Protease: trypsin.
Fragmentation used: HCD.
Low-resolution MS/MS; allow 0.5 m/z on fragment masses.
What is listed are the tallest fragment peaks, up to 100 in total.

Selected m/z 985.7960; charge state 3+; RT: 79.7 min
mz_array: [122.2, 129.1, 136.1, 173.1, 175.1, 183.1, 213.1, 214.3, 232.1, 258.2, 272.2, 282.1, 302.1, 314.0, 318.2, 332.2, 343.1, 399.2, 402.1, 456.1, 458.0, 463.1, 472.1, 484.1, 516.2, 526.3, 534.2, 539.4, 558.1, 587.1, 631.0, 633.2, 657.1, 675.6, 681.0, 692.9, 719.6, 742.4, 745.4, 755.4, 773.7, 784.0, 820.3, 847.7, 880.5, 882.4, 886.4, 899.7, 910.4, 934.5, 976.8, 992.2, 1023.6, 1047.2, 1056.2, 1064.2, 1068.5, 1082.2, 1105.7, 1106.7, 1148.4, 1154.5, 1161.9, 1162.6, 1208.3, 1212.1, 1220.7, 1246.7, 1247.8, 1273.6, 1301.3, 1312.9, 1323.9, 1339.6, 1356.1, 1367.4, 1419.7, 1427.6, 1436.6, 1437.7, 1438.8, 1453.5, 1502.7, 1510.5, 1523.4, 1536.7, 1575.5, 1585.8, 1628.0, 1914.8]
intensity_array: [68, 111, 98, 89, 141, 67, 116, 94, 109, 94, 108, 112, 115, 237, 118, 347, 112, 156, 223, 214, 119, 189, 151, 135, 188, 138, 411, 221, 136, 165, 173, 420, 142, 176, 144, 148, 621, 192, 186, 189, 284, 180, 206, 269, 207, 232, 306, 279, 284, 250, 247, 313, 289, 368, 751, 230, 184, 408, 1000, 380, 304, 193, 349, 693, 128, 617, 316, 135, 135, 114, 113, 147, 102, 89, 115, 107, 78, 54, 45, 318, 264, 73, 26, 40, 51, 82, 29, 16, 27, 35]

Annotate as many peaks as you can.
232.1 (y2), 1023.6 (y9), 1154.5 (y10), 1437.7 (y13), 719.6 (y13^2), 1536.7 (y14), 934.5 (y17^2), 992.2 (y18^2), 1056.2 (y19^2), 1105.7 (y20^2), 1161.9 (y21^2), 1312.9 (y24^2), 332.2 (b3), 463.1 (b4), 534.2 (b5), 633.2 (b6), 1419.7 (b13), 1047.2 (y19-H2O^2), 516.2 (b5-H2O), 1914.8 (b18-H2O), 175.1 (y1 or a2), 136.1 (imm. Y), 1438.8 (y13 13C)

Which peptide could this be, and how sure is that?
1. DSEMAVIVQDTETVPSVMDGKEYQAGR	0.99